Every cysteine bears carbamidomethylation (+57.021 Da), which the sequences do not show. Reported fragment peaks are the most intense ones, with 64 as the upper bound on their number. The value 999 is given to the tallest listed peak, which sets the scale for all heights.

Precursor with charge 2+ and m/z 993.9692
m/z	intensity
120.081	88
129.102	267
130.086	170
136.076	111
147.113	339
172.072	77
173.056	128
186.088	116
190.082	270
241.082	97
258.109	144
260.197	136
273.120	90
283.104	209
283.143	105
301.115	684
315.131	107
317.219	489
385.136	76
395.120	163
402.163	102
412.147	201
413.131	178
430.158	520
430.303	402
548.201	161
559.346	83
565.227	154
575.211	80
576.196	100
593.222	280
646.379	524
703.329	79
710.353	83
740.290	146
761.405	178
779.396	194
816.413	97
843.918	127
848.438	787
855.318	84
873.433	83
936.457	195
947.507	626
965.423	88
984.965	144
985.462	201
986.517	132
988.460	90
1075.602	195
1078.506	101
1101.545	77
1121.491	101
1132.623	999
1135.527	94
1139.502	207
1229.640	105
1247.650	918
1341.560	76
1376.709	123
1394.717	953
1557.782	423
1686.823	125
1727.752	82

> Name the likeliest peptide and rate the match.
N[Deamidated]GQEYFDGKVSDSELGIK
Match confidence: 0.98

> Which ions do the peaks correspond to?
1132.623 -> y11, 1394.717 -> y13, 1247.650 -> y12, 848.438 -> y8, 301.115 -> b3, 947.507 -> y9, 646.379 -> y6, 430.158 -> b4, 317.219 -> y3, 1557.782 -> y14, 430.303 -> y4, 147.113 -> y1, 593.222 -> b5, 129.102 -> y1-H2O, 283.104 -> b3-H2O, 1139.502 -> b10, 412.147 -> b4-H2O, 985.462 -> p-NH3(2+), 936.457 -> y17(2+), 1075.602 -> y10, 779.396 -> y14(2+), 413.131 -> b4-NH3, 761.405 -> y7, 130.086 -> y1-NH3, 565.227 -> a5, 740.290 -> b6, 984.965 -> p-H2O(2+), 258.109 -> int. QE, 260.197 -> y2, 173.056 -> b2, 843.918 -> y15(2+), 1686.823 -> y15, 1376.709 -> y13-H2O, 186.088 -> int. GQ, 136.076 -> immonium Y, 315.131 -> int. GQE, 1229.640 -> y12-H2O, 402.163 -> a4, 1121.491 -> b10-H2O, 576.196 -> b5-NH3, 273.120 -> a3, 120.081 -> immonium F, 855.318 -> b7, 559.346 -> y5, 1727.752 -> b16, 575.211 -> b5-H2O, 1341.560 -> b12

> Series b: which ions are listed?
b2, b3, b4, b5, b6, b7, b10, b12 and b16.